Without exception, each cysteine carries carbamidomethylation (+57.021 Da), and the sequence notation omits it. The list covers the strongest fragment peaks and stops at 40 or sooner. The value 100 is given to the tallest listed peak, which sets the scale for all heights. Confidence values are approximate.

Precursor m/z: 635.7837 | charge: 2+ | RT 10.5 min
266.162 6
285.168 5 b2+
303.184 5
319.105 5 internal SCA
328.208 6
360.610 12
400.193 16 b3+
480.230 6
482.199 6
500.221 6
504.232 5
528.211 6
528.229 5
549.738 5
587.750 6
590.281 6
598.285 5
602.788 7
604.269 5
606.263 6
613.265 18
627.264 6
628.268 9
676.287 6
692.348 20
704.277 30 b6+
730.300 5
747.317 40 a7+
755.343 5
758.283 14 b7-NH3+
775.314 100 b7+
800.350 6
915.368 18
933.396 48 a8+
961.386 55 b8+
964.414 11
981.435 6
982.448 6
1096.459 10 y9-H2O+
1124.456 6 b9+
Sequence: RQDGSCAWYK (0.99)
Modifications: only the fixed ones; Elemental formula: C54H79N17O17S; Explained intensity: 60%; Bond coverage: 6 of 9; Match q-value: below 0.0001; Measured neutral mass: 1269.553 Da

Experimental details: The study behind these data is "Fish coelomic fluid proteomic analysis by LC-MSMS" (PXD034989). The digestion used trypsin. Spectrometer: timsTOF Pro.